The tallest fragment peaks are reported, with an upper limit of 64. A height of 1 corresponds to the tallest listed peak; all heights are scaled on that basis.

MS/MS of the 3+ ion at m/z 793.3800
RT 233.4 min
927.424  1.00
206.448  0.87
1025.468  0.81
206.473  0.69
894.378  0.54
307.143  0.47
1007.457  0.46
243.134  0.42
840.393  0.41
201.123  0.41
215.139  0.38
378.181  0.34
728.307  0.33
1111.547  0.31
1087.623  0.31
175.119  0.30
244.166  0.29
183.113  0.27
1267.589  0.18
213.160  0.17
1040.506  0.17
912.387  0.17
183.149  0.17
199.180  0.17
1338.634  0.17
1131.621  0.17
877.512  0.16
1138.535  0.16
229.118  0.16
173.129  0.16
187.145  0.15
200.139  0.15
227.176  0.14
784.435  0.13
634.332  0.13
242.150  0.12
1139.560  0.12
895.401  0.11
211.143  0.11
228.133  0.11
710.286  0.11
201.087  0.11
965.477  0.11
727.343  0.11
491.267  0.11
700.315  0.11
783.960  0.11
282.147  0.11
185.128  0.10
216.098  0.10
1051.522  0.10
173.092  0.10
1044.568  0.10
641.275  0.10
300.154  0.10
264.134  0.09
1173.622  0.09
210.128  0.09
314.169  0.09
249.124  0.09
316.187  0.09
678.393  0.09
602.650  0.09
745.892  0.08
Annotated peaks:
173.092: int EA-28
173.129: int SL-28
183.113: int SL-18
185.128: int AL
199.180: int LL-28
201.087: int EA
201.123: int SL
215.139: int LE-28
227.176: int LL
243.134: int LE
307.143: y2
314.169: int LEA
378.181: y3
491.267: y4
641.275: b6
710.286: b7-18
728.307: b7
840.393: y7
894.378: b9-18
912.387: b9
927.424: y8
1007.457: b10-18
1025.468: b10
1040.506: y9
1111.547: y10
1267.589: b12
1338.634: b13
Best candidate: [+42.0106]-MVSHGSSPSLLEALSSDFLAC[+57.0215]K, probability 99%
Mods: acetylation on the N-terminus and carbamidomethylation on C21
Elemental formula: C102H164N26O35S2
Theoretical neutral mass: 2377.1294 Da
Precursor error: -4.7 ppm
Explained intensity: 56%
Protein's organism: Homo sapiens
Precursor neutral mass: 2377.118 Da

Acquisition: The sample analysed here came from Homo sapiens. The proteins had been digested by trypsin. Precursor fragmentation: HCD.